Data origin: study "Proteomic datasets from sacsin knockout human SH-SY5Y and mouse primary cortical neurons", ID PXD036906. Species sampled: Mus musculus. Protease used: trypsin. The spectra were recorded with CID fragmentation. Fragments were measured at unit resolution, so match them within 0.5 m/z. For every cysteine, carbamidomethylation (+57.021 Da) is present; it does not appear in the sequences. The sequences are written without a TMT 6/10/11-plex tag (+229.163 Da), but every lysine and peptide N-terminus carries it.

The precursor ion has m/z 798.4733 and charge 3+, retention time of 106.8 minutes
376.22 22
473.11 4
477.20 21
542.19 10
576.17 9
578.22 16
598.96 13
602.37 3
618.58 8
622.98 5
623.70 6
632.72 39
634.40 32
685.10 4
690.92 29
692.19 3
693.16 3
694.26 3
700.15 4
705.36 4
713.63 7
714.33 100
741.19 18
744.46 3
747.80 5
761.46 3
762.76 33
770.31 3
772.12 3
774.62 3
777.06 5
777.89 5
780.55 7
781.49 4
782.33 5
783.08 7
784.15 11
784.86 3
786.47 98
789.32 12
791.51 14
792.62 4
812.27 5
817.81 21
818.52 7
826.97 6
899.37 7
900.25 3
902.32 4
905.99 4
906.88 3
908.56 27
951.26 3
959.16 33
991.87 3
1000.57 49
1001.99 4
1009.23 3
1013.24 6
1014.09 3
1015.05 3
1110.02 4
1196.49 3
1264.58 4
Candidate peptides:
1. TLELLVNAIAINSAYTTK, probability 99%
Modified residues: only the fixed ones
Error: -0.1 ppm
Bond coverage: 10 of 17
Protein match: Plasma membrane calcium-transporting ATPase 2 (Atp2b2, Q9R0K7)
Position in protein: 489-506
Organism: Mus musculus
Residues the ladder does not order: T1-A8
Fragment assignments: [(376.22, "y1"), (477.20, "y2"), (542.19, "b8²⁺"), (578.22, "y3"), (598.96, "b9²⁺"), (634.40, "b10²⁺"), (690.92, "b11²⁺"), (741.19, "y4"), (789.32, "y13-NH3²⁺ or y13-H2O²⁺"), (791.51, "b13²⁺"), (812.27, "y5"), (817.81, "b14-H2O²⁺"), (826.97, "b14²⁺"), (899.37, "y6"), (900.25, "y6 M+1"), (908.56, "b15²⁺"), (959.16, "b16²⁺"), (1000.57, "b17-H2O²⁺")]